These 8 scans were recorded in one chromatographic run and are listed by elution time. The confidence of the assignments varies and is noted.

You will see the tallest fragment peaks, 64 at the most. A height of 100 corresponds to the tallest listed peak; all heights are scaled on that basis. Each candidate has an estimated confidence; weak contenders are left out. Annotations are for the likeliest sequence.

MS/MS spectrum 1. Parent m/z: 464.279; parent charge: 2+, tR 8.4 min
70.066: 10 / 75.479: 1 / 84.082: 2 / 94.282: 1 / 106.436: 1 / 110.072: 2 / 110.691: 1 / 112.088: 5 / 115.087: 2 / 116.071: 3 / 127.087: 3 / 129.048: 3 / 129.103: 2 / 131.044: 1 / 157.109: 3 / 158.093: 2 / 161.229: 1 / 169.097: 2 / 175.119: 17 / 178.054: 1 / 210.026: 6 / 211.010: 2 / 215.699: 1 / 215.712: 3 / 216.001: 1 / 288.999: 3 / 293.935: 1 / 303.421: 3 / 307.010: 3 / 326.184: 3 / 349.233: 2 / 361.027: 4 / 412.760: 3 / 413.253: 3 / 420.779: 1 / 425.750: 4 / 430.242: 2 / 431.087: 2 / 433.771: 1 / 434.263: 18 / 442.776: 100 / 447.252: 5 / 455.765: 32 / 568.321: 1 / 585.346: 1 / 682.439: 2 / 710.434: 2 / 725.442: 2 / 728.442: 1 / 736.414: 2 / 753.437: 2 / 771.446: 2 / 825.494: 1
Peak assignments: 70.066 -> imm(P), 112.088 -> imm(R-NH3), 157.109 -> y1-H2O+, 158.093 -> y1-NH3+, 175.119 -> y1+, 326.184 -> y3-NH3+, 430.242 -> y4+, 455.765 -> prec-NH3++, 568.321 -> b5-NH3+, 585.346 -> b5+, 725.442 -> a7+, 736.414 -> b7-NH3+, 753.437 -> b7+, 771.446 -> y7+
Candidate: RAVK[Carbamyl]SPAR
Probability correct: 50%
Not ruled out: [Carbamyl]-RAVKSPAR, probability 20%
The peaks do not settle the modification site.

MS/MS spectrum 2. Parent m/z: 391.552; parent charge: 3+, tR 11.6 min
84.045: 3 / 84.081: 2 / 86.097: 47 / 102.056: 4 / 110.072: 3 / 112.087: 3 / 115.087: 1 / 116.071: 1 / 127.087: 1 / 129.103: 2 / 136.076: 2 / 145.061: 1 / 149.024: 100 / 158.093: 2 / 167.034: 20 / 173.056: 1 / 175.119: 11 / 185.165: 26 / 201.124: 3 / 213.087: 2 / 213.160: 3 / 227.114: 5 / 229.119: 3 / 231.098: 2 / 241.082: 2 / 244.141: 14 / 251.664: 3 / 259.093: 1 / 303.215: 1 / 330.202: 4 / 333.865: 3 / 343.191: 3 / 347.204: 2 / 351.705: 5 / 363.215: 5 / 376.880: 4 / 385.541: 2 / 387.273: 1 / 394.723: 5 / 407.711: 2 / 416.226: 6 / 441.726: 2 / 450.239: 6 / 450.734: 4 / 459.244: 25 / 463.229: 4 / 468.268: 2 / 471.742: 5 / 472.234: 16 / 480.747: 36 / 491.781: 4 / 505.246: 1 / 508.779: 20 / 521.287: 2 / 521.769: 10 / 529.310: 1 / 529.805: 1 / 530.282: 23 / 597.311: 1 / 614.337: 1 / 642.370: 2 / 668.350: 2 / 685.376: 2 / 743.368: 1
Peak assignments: 84.045 -> imm(E-H2O), 86.097 -> imm(L/I), 102.056 -> imm(E), 112.087 -> imm(R-NH3), 158.093 -> y1-NH3+, 175.119 -> y1+, 185.165 -> a2+, 201.124 -> VE-CO internal, 213.160 -> b2+, 229.119 -> VE internal, 231.098 -> EE-CO internal, 241.082 -> EE-H2O internal, 251.664 -> y3++, 259.093 -> EE internal, 343.191 -> y5-NH3++, 351.705 -> y5++, 407.711 -> y6-NH3++, 416.226 -> y6++, 471.742 -> y7-H2O++, 472.234 -> y7-NH3++, 480.747 -> y7++, 521.769 -> y8-NH3++, 530.282 -> y8++, 614.337 -> y4-NH3+, 685.376 -> y5-NH3+
Candidate: LVEEAERK[Carbamyl]R
Probability correct: 70%

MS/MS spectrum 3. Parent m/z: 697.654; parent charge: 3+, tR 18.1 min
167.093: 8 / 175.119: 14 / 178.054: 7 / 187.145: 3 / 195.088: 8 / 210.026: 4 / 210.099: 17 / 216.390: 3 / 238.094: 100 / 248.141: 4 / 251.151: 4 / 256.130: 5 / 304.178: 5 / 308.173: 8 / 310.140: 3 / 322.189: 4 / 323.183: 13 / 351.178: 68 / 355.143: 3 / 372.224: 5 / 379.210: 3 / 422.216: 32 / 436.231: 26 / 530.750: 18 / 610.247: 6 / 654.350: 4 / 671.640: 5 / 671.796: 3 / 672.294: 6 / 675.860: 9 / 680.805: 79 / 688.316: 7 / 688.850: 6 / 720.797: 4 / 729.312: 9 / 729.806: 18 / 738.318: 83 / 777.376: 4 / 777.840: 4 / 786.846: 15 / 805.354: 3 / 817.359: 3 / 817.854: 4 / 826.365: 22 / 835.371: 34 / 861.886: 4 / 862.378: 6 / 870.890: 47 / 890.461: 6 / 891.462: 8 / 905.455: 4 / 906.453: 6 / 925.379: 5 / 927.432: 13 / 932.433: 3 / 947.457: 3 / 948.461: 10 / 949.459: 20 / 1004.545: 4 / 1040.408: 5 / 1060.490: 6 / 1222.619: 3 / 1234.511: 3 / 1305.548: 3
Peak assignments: 175.119 -> y1+, 210.099 -> a2+, 238.094 -> b2+, 251.151 -> HL internal, 304.178 -> y2-H2O+, 310.140 -> PPD internal, 322.189 -> y2+, 323.183 -> a3+, 351.178 -> b3+, 422.216 -> b4+, 436.231 -> y3+, 530.750 -> y8++, 610.247 -> PPDGQD internal, 671.796 -> y11-H2O++, 672.294 -> y11-NH3++, 680.805 -> y11++, 688.316 -> y5+, 729.312 -> y12-H2O++, 729.806 -> y12-NH3++, 738.318 -> y12++, 777.840 -> y13-H2O++, 786.846 -> y13++, 826.365 -> y14-H2O++, 835.371 -> y14++, 861.886 -> y15-H2O++, 862.378 -> y15-NH3++, 870.890 -> y15++, 927.432 -> y16++, 1060.490 -> y8+
Candidate: [Carbamyl]-GHLAPPDGQDSERHDNFR
Probability correct: 90%
Intensity explained: 78% | Order taken from the database: G1-H2, G8-D10, S11-R13, H14-D15

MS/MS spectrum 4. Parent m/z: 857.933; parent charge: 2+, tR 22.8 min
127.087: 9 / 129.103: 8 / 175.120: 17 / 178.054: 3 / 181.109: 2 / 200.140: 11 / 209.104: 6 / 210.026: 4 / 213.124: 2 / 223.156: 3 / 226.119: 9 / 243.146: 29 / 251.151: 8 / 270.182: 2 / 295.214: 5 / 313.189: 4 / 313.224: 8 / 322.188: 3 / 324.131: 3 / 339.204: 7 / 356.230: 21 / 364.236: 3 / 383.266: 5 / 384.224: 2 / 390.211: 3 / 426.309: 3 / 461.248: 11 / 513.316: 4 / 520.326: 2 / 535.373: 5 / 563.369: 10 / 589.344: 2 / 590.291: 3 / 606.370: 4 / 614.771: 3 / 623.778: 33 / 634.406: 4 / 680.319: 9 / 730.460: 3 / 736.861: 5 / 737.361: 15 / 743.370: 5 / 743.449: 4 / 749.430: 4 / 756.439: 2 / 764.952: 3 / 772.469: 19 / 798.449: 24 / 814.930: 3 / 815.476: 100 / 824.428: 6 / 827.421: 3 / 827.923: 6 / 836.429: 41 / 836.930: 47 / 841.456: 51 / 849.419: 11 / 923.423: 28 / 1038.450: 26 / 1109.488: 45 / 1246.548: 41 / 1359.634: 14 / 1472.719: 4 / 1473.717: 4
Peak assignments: 175.120 -> y1+, 181.109 -> HA-CO internal, 209.104 -> HA internal, 223.156 -> IH-CO internal, 226.119 -> b2-NH3+, 243.146 -> b2+, 251.151 -> IH internal, 322.188 -> IHA internal, 324.131 -> HAD internal, 339.204 -> b3-NH3+, 356.230 -> b3+, 364.236 -> IIH internal, 390.211 -> y3+, 461.248 -> y4+, 589.344 -> b5-NH3+, 590.291 -> y5+, 606.370 -> b5+, 614.771 -> y11-H2O++, 623.778 -> y11++, 680.319 -> y12++, 736.861 -> y13++, 737.361 -> y6+, 849.419 -> prec-NH3++, 923.423 -> y8+, 1038.450 -> y9+, 1109.488 -> y10+, 1246.548 -> y11+, 1359.634 -> y12+, 1472.719 -> y13+, 1473.717 -> y13+ iso1
Candidate: AK[Carbamyl]IIHADGEFEASQR
Probability correct: 45%
Not ruled out: [Carbamyl]-AKIIHADGEFEASQR, probability 40%
The peaks do not settle the modification site.

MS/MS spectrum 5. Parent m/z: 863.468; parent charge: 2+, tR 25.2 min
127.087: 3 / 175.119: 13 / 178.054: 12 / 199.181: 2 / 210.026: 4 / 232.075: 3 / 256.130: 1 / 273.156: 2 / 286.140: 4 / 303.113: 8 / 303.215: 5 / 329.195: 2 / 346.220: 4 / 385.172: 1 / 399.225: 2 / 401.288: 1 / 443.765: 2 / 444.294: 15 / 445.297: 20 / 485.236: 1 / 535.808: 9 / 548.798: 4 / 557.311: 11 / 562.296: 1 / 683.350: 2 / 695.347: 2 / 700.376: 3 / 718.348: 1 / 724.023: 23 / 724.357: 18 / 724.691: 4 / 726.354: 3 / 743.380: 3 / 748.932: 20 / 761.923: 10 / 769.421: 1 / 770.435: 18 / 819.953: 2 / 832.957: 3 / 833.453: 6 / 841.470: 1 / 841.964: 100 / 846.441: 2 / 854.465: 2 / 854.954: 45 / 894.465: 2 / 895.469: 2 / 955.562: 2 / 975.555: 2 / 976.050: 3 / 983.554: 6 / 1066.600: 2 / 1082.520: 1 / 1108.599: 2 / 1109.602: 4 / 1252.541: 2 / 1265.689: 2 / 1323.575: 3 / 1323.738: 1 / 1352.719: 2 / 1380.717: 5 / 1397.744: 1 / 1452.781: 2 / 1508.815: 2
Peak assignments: 175.119 -> y1+, 286.140 -> b3+, 329.195 -> y2-NH3+, 346.220 -> y2+, 399.225 -> b4+, 548.798 -> y9-NH3++, 557.311 -> y9++, 726.354 -> y6-NH3+, 743.380 -> y6+, 761.923 -> y13-NH3++, 769.421 -> b7+, 770.435 -> y13++, 854.465 -> prec-H2O++, 854.954 -> prec-NH3++, 955.562 -> a9+, 983.554 -> b9+, 1352.719 -> a13+, 1380.717 -> b13+
Candidate: ADVLVDRTIPGNEK[Carbamyl]R
Probability correct: 90%
Intensity explained: 31% | Order taken from the database: A1-D2, V5-D6, T8-I9, P10-E13

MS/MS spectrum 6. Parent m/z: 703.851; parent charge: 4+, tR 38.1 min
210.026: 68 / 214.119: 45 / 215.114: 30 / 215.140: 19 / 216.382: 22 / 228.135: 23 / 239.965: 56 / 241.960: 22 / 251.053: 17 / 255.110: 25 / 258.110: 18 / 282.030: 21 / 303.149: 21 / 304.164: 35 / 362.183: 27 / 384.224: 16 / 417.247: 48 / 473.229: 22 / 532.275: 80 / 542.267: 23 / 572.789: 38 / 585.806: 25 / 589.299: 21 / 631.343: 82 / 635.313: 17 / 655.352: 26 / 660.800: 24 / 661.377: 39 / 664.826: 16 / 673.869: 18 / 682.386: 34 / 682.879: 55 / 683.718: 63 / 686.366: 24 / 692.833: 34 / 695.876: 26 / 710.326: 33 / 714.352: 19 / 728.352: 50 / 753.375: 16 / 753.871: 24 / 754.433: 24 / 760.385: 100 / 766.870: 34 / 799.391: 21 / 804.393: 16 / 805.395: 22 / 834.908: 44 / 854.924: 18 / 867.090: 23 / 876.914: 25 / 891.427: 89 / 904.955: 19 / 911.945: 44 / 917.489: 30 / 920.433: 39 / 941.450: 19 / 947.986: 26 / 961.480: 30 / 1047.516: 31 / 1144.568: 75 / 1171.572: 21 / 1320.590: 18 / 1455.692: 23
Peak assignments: 214.119 -> b2+, 258.110 -> EGA internal, 304.164 -> y2+, 417.247 -> y3+, 532.275 -> y4+, 572.789 -> y10++, 589.299 -> b16+++, 631.343 -> y5+, 692.833 -> y13-NH3++, 714.352 -> b7+, 760.385 -> y6+, 799.391 -> b14++, 834.908 -> b15++, 867.090 -> y23+++, 891.427 -> y7+, 911.945 -> b17++, 961.480 -> b18++, 1047.516 -> y9+, 1144.568 -> y10+, 1171.572 -> y20++
Candidate: NVSAVDQQIRYHEGAPGVMEVDLER
Probability correct: 99%
Intensity explained: 42% | Order taken from the database: N1-V2, S3-V5, D6-Q7, Q8-G14, E24-R25

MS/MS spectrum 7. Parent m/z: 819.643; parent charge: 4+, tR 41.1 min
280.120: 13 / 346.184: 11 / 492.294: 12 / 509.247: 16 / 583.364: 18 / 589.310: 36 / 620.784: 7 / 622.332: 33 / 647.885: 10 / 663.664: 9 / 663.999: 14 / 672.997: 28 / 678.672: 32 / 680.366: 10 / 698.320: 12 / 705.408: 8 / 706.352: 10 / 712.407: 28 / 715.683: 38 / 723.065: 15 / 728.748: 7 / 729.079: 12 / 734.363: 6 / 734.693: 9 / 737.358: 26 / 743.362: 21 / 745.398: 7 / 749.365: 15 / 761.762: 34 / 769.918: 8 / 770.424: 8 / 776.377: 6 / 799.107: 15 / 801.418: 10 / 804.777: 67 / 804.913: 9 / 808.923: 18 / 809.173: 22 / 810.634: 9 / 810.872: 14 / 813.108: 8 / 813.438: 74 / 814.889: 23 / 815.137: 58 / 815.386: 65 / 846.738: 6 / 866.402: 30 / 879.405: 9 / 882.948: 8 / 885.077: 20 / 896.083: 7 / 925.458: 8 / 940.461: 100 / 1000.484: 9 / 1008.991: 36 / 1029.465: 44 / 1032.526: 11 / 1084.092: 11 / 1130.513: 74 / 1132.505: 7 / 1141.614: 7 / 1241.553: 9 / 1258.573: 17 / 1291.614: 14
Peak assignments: 346.184 -> y3+, 509.247 -> y4+, 589.310 -> b5+, 620.784 -> y10-H2O++, 622.332 -> y5+, 672.997 -> b17+++, 680.366 -> b12++, 698.320 -> y11++, 715.683 -> b18+++, 737.358 -> y6+, 745.398 -> b7+, 749.365 -> b19+++, 801.418 -> b14++, 814.889 -> prec-H2O++++, 815.137 -> prec-NH3++++, 815.386 -> prec-NH3++++ iso1, 846.738 -> b21+++, 866.402 -> y7+, 882.948 -> b15++, 885.077 -> b22+++, 896.083 -> y22+++, 940.461 -> b16++, 1000.484 -> b17-NH3++, 1008.991 -> b17++, 1029.465 -> y8+, 1130.513 -> y9+, 1241.553 -> y10-NH3+, 1258.573 -> y10+
Candidate: AFVRN[Deamidated]GVVMRVEQNYDHQTYEDLYGNR as its M+1 isotope
Probability correct: 90%
Intensity explained: 56% | Order taken from the database: A1-N5, G6-V7, V8-E12, Q13-N14, G25-R27

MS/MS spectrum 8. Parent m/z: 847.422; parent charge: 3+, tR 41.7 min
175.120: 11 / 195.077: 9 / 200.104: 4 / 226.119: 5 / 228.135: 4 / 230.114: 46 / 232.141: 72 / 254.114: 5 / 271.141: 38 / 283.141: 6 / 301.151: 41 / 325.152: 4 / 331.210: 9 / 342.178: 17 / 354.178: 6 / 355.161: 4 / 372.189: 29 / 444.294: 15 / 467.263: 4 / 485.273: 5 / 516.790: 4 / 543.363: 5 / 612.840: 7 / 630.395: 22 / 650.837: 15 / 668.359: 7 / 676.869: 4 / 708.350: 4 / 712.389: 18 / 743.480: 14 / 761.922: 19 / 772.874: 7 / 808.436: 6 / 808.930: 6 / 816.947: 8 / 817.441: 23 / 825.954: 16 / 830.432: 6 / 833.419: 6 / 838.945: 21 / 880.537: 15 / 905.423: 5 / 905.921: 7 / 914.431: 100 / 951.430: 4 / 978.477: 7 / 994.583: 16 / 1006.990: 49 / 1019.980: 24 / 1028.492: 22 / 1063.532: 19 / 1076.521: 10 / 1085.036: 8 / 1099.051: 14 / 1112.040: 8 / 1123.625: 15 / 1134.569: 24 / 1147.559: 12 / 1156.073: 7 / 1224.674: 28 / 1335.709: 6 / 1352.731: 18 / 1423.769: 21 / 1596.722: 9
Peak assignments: 175.120 -> y1+, 200.104 -> QA internal, 230.114 -> b2+, 232.141 -> y2+, 271.141 -> QAA internal, 283.141 -> b3-H2O+, 301.151 -> b3+, 354.178 -> b4-H2O+, 355.161 -> b4-NH3+, 372.189 -> b4+, 467.263 -> b5-H2O+, 485.273 -> b5+, 650.837 -> y11++, 708.350 -> y12++, 772.874 -> y13++, 905.423 -> y16-H2O++, 905.921 -> y16-NH3++, 914.431 -> y16++, 1019.980 -> y18-NH3++, 1028.492 -> y18++, 1076.521 -> y19-NH3++, 1085.036 -> y19++, 1112.040 -> y20-NH3++, 1147.559 -> y21-NH3++, 1156.073 -> y21++
Candidate: TQAAIGK[Carbamyl]PGEEDLYRFTATTDGR
Probability correct: 30%

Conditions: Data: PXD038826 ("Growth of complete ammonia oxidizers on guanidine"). This sample is of Candidatus Nitrospira inopinata origin. Proteomics of the comammox bacterium Nitrospira inopinata grown on guanidine or ammonium as sole substrate. The design compares protein expression between the two substrate treatments, with replicate cultures. Digest: trypsin. How were the spectra acquired? On Q Exactive HF, using HCD.